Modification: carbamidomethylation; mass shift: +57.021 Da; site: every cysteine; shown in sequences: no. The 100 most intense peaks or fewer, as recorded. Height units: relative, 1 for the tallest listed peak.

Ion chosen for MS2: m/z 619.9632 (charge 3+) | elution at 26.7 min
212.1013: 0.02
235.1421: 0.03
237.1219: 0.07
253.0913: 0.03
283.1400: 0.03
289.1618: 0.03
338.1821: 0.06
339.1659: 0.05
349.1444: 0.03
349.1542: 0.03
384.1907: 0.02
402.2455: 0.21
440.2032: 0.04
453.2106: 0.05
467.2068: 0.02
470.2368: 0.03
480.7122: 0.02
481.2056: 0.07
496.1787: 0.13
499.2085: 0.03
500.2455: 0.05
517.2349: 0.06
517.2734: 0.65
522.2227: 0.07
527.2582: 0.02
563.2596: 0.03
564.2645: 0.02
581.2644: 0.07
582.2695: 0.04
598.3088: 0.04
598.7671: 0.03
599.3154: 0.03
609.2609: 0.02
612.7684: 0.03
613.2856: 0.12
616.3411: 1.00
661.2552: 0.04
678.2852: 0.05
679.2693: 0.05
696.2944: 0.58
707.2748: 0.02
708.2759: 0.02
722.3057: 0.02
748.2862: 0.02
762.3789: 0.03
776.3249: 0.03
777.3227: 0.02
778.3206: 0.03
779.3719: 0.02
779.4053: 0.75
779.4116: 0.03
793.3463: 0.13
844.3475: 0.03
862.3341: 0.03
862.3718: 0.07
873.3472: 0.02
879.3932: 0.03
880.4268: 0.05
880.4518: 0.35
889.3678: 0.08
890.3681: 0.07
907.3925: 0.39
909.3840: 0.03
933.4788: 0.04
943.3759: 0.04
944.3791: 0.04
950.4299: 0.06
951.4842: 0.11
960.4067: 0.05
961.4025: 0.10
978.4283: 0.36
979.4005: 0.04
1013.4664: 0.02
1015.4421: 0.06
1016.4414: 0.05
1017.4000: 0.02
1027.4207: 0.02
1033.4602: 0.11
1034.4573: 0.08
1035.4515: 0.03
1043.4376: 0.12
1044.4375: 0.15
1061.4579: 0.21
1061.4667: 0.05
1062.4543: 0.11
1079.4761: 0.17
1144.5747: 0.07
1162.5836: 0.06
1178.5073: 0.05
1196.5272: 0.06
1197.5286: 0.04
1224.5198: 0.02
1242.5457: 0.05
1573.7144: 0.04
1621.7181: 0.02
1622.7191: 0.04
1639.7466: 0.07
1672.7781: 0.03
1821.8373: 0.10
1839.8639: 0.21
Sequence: SLHDQDPNATYVDLNR
Match confidence: very high
Chemical formula: C78H120N24O29 | Error: +1.3 ppm | Explained intensity: 67% | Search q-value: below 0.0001 | Protein: Aspartyl/glutamyl-tRNA(Asn/Gln) amidotransferase subunit B (gatB, Q9A5L1) | Protein positions: 143-158 | Taxon: Caulobacter vibrioides | Observed mass: 1856.868 Da
What each peak is: 289.1618 (y2 +NR) | 402.2455 (y3 +L) | 517.2734 (y4 +D) | 616.3411 (y5 +V) | 779.4053 (y6 +Y) | 880.4518 (y7 +T) | 951.4842 (y8 +A) | 1162.5836 (y10 +PN) | 338.1821 (b3 +SLH) | 453.2106 (b4 +D) | 581.2644 (b5 +Q) | 696.2944 (b6 +D) | 793.3463 (b7 +P) | 907.3925 (b8 +N) | 978.4283 (b9 +A) | 1079.4761 (b10 +T) | 1242.5457 (b11 +Y) | 500.2455 (y4-NH3) | 762.3789 (y6-NH3) | 933.4788 (y8-H2O) | 1144.5747 (y10-H2O) | 1639.7466 (y14-H2O) | 563.2596 (b5-H2O) | 678.2852 (b6-H2O) | 679.2693 (b6-NH3) | 776.3249 (b7-NH3) | 961.4025 (b9-NH3) | 480.7122 (b9-H2O 2+) | 481.2056 (b9-NH3 2+) | 1061.4667 (b10-H2O) | 1224.5198 (b11-H2O) | 612.7684 (b11-H2O 2+) | 879.3932 (a8) | 950.4299 (a9) | 212.1013 (int(PN)) | 253.0913 (int(HD)) | 283.1400 (int(PNA)) | 384.1907 (int(PNAT)) | 496.1787 (int(HDQD)) | 564.2645 (b5-H2O iso1) | 582.2695 (b5 iso1) | 777.3227 (b7-NH3 iso1)

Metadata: Sample source (organism): Caulobacter vibrioides NA1000. Experimental condition: strain: NA1000; material: whole cells. enzyme=trypsin. The instrument was timsTOF Pro.